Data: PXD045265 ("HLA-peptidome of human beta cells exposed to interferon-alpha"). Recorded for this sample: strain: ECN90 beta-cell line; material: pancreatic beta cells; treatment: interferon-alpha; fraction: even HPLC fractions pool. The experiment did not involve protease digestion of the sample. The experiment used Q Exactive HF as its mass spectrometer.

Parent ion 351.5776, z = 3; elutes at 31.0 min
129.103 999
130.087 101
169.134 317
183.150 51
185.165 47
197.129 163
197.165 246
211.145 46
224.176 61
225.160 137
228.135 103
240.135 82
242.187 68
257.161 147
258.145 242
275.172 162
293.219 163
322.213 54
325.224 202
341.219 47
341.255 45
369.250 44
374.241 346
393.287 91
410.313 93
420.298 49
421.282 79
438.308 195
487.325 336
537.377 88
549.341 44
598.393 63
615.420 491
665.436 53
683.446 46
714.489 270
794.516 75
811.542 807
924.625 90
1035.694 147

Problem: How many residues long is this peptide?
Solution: The peptide has 9 residues.

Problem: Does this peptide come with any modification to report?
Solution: Negative.

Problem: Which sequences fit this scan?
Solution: KLPVKIVQK (confidence 0.99)

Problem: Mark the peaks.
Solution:
275.172 → y2
374.241 → y3
487.325 → y4
615.420 → y5
714.489 → y6
811.542 → y7
924.625 → y8
242.187 → b2
438.308 → b4
129.103 → y1-H2O
130.087 → y1-NH3
257.161 → y2-H2O
258.145 → y2-NH3
598.393 → y5-NH3
794.516 → y7-NH3
224.176 → b2-H2O
225.160 → b2-NH3
322.213 → b3-NH3
420.298 → b4-H2O
421.282 → b4-NH3
211.145 → b4-NH3++
410.313 → a4
169.134 → PV-CO internal
197.129 → PV internal
228.135 → VQ internal
325.224 → PVK internal
341.219 → IVQ internal
341.255 → VKI internal
537.377 → PVKIV internal
665.436 → PVKIVQ internal

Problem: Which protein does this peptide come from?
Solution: AT-rich interactive domain-containing protein 1A (ARID1A, O14497), residues 1811 to 1819.

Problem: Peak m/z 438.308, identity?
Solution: m/z 438.308 corresponds to b4, i.e. the first 4 residues (KLPV), charge 1+.